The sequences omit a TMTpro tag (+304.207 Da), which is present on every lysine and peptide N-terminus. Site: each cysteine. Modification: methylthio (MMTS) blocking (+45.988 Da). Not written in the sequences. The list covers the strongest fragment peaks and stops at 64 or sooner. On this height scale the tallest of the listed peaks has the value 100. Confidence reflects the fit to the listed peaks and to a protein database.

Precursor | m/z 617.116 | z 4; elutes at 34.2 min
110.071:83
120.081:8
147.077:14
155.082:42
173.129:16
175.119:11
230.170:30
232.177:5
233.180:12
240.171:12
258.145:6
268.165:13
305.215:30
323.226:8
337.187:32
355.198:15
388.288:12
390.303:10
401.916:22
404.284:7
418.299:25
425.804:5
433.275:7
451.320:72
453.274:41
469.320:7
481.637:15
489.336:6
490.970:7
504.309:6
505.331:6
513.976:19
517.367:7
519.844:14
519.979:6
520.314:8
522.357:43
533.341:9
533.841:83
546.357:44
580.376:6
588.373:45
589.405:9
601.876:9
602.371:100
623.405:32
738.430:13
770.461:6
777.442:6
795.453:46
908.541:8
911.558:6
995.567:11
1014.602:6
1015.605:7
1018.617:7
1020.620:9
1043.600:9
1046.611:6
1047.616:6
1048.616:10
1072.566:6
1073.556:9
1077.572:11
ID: IKSEHPGLSIGDTAK [99%]
Elemental formula: C91[13C]21H188N22[15N]6O32
Theoretical neutral mass: 2464.4471 Da
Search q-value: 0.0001
Measured neutral mass: 2464.435 Da
Ions assigned: b5 2+ 602.371, b4 2+ 533.841, imm. H 110.071, y1 451.320, y5 795.453, y2 522.357, internal-PG 155.082, b7 3+ 453.274, y3 623.405, intact tag 305.215, b1 418.299, b5 3+ 401.916, internal-PGLS 355.198, internal-PGL 268.165, y4 738.430, y7 995.567, a1 390.303, y6 908.541, b9 3+ isotope 520.314, b3 2+ 469.320, b8 3+ 490.970, b9-H2O 2+ 770.461, b9 3+ 519.979, y5-H2O 777.442, internal-GLS 258.145, y2-NH3 505.331, b2 2+ 425.804

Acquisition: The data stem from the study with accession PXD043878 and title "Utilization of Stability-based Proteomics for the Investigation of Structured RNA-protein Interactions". Sample species: Homo sapiens. Experimental condition: strain: LNCaP; material: nuclear lysate. Enzyme used for proteolysis: trypsin. For these measurements the instrument was Orbitrap Exploris 480 and fragmentation was done by HCD.